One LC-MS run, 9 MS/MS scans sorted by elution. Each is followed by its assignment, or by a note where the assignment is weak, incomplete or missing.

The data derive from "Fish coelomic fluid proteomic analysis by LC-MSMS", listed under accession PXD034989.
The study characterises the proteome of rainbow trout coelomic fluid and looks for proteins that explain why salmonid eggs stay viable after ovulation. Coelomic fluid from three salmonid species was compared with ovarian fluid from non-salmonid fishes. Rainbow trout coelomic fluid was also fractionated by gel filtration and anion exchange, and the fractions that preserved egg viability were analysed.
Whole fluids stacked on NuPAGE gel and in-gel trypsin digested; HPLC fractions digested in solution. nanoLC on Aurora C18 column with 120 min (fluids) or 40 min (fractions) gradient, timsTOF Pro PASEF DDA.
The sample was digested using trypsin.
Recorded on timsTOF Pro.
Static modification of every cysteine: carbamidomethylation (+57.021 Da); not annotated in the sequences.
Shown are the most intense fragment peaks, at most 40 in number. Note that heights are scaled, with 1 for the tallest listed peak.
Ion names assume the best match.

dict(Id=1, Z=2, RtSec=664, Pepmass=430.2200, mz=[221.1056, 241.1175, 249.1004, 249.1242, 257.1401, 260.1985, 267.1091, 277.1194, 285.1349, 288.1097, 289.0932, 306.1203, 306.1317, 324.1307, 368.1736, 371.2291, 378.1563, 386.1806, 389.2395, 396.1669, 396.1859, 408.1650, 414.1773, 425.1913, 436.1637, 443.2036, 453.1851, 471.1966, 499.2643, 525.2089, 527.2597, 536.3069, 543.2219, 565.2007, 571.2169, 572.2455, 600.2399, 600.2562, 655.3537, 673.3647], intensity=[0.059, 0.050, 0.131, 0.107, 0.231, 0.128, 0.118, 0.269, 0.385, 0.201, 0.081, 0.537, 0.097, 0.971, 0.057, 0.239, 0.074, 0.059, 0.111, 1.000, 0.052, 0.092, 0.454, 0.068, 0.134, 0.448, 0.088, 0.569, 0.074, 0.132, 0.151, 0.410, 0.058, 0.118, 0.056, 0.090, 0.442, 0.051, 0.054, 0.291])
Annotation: y2 260.1985, y3 389.2395, y4 536.3069, y5 673.3647, b3 324.1307, b4 471.1966, b5 600.2399, y3-H2O 371.2291, y5-H2O 655.3537, b3-H2O 306.1203, b4-H2O 453.1851, a4 443.2036, a5 572.2455, int. FE-CO 249.1242, int. HF-CO 257.1401, int. EH 267.1091, int. FE 277.1194, int. HF 285.1349, int. EHF-H2O 396.1669, int. EHF 414.1773, int. HFEL 527.2597, int. EHFE 543.2219
Candidate: GEHFELK
ID confidence: more likely than not, 65%
Close rivals: none of these, less likely, 35%
Observed mass: 858.425 Da

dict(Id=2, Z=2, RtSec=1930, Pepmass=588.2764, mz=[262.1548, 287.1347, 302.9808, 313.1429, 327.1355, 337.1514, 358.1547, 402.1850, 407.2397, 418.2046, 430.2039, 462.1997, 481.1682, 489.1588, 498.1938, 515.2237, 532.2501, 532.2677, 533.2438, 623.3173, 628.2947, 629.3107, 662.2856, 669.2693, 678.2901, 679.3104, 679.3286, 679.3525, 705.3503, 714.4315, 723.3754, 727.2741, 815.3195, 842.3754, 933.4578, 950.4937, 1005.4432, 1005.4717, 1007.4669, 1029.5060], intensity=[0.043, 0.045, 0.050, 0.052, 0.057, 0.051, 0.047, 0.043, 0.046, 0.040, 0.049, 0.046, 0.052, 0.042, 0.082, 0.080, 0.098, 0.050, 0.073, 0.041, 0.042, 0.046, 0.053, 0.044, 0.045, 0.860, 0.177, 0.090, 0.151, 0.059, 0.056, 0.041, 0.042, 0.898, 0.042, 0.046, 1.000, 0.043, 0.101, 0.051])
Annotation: y3 418.2046, y4 532.2501, y5 679.3104, y6 842.3754, y7 1005.4432, y2-NH3 287.1347, y4-NH3 515.2237, y5-NH3 662.2856, int. YY 327.1355
Candidate: AVYYFNNER
ID confidence: highly likely, 95%
Chemical formula: C54H74N14O16 | Protein: Apolipoprotein B (apobb.1, A0A8C9X489) | Observed mass: 1174.538 Da

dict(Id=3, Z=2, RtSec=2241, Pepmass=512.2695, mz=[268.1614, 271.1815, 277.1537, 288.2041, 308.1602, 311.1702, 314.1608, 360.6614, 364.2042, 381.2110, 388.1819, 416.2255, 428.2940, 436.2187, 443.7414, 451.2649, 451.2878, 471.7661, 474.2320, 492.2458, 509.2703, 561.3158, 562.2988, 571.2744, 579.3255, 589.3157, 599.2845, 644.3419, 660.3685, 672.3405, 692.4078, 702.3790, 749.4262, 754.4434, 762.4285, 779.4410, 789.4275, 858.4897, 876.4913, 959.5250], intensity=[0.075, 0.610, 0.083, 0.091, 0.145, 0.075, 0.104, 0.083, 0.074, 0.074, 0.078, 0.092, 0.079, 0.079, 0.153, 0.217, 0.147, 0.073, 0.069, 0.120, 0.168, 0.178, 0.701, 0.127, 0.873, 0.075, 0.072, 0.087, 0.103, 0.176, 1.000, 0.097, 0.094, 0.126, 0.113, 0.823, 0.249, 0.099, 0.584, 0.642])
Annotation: y2 288.2041, y3 451.2649, y4 579.3255, y5 692.4078, y6 779.4410, y7 876.4913, y4-H2O 561.3158, y4-NH3 562.2988, y7-H2O 858.4897, b4-CH4SO 381.2110, b5-CH4SO 509.2703, int. YL 277.1537, int. SLQY 492.2458, int. PSLQYL 702.3790
Candidate: M[+15.9949]PSLQYLR
ID confidence: almost certain, 99%
Chemical formula: C45H74N12O13S | Protein: Lumican (lum, A0A8C9YRR8) | Observed mass: 1022.524 Da

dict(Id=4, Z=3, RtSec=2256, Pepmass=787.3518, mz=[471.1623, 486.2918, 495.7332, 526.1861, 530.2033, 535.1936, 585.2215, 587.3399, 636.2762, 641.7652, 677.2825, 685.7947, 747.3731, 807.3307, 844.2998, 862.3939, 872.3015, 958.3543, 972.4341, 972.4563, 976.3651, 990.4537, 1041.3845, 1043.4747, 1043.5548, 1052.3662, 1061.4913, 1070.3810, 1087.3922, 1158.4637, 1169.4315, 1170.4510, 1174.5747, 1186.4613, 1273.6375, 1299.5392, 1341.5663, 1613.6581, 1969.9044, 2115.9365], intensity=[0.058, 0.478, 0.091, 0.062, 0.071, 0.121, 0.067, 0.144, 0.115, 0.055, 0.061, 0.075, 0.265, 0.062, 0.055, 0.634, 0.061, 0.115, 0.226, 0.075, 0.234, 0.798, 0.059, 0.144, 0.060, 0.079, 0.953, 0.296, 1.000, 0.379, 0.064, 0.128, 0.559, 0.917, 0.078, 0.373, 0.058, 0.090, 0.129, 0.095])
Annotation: y4 486.2918, y5 587.3399, y6 747.3731, y7 862.3939, y8 990.4537, y8++ 495.7332, y9 1061.4913, y10 1174.5747, y11 1273.6375, y17 1969.9044, b7 872.3015, b9 1087.3922, b10 1186.4613, b11 1299.5392, b12++ 685.7947, b14 1613.6581, b14++ 807.3307, y9-H2O 1043.4747, b9-H2O++ 535.1936, b10-NH3 1169.4315, b10-NH3++ 585.2215, b11-NH3++ 641.7652, b12-NH3++ 677.2825, a10 1158.4637
Candidate: NEM[+15.9949]PHSCSQVLAQDCTPELK
ID confidence: almost certain, 99%
Chemical formula: C95H154N28O36S3 | Observed mass: 2359.034 Da

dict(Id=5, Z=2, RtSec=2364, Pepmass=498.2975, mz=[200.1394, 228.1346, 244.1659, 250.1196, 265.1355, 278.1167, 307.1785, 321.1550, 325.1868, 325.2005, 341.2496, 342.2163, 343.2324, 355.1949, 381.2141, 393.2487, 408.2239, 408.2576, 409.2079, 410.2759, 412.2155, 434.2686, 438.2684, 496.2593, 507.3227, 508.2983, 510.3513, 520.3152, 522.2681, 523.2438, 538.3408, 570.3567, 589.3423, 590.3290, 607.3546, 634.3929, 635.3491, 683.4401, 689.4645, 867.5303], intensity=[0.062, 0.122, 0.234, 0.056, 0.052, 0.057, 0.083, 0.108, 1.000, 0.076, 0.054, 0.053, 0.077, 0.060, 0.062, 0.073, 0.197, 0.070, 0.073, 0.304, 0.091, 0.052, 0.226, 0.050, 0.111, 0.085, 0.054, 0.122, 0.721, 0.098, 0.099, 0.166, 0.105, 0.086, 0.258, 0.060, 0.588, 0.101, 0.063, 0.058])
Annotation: y2 244.1659, y3 343.2324, y5 570.3567, y6 683.4401, y8 867.5303, y8++ 434.2686, b4-H2O 408.2239, b4-NH3 409.2079, b5-H2O 522.2681, b5-NH3 523.2438, b6-H2O 635.3491, int. PIN 325.1868, int. SPIN 412.2155, int. PINI 438.2684, int. PINIVP 634.3929
Candidate: QSPINIVPK
ID confidence: highly likely, 85%
Close rivals: none of these, less likely, 15%
Chemical formula: C45H78N12O13 | Protein: Carbonic anhydrase (cahz, A0A8C9XRC7) | Observed mass: 994.580 Da

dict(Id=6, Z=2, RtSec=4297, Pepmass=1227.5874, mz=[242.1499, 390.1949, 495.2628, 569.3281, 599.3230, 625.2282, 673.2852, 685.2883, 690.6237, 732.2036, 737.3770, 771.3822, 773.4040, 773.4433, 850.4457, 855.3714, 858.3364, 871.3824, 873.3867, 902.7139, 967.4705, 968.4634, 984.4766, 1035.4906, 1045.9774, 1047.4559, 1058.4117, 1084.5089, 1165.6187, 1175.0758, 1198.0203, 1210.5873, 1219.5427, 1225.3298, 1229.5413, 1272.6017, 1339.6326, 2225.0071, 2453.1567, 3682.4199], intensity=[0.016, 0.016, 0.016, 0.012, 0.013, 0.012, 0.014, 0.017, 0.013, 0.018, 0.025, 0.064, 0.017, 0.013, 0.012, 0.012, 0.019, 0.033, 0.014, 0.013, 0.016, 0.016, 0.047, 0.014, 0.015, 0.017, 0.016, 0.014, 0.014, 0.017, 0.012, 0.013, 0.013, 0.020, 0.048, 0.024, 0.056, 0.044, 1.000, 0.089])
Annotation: b5 569.3281, b7 771.3822, b10 1084.5089, y20-NH3 2225.0071, b8-H2O 850.4457
Candidate: VILQDSDPDTVGSDYINANYVR
ID confidence: about even, 55%
Close rivals: none of these, about even, 45%
Observed mass: 2453.160 Da

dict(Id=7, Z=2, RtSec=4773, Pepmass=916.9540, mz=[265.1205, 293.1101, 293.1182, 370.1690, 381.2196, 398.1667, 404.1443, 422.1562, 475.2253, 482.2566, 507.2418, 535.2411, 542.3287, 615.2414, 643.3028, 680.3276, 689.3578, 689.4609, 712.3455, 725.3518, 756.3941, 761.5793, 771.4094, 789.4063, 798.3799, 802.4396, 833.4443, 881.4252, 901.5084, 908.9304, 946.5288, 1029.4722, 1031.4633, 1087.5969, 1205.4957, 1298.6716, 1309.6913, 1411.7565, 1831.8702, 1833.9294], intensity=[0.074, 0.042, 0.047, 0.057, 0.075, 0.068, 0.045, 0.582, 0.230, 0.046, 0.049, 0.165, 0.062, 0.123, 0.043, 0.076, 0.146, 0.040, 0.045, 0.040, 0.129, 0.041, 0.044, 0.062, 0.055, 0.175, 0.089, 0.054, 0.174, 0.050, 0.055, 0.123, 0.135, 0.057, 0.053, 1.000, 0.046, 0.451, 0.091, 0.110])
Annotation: no assignments
Candidate: no reliable match
Observed mass: 1831.893 Da

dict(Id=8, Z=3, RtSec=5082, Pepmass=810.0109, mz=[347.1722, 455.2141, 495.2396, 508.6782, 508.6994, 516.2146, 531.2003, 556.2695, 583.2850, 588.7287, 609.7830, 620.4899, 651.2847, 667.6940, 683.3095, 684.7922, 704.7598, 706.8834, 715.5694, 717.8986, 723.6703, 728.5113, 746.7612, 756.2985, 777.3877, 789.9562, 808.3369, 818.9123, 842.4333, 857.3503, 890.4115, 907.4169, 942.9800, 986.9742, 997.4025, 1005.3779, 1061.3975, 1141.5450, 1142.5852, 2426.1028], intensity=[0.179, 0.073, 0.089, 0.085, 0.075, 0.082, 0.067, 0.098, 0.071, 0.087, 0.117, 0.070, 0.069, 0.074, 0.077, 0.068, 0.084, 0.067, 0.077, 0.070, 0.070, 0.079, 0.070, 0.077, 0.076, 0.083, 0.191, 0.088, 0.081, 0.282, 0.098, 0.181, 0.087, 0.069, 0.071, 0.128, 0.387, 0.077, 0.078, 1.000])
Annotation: y3 347.1722, y6 756.2985, y7 857.3503, y9 1061.3975, y9++ 531.2003, y12++ 704.7598, b7 808.3369, b8 907.4169, y9-CH4SO 997.4025
Candidate: TSYNLNDVLSEMGM[+15.9949]TDM[+15.9949]FGDR
ID confidence: highly likely, 90%
Chemical formula: C99H154N26O39S3 | Observed mass: 2427.011 Da

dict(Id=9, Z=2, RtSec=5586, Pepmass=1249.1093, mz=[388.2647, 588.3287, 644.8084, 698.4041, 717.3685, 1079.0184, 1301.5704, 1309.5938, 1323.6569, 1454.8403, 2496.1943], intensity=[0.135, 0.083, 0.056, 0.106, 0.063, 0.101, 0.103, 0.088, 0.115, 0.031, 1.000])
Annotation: y6 717.3685, b5 588.3287
Candidate: SMLKQATPPLEPEATWEGARER
ID confidence: about even, 55%
Close rivals: none of these, about even, 45%
Observed mass: 2496.204 Da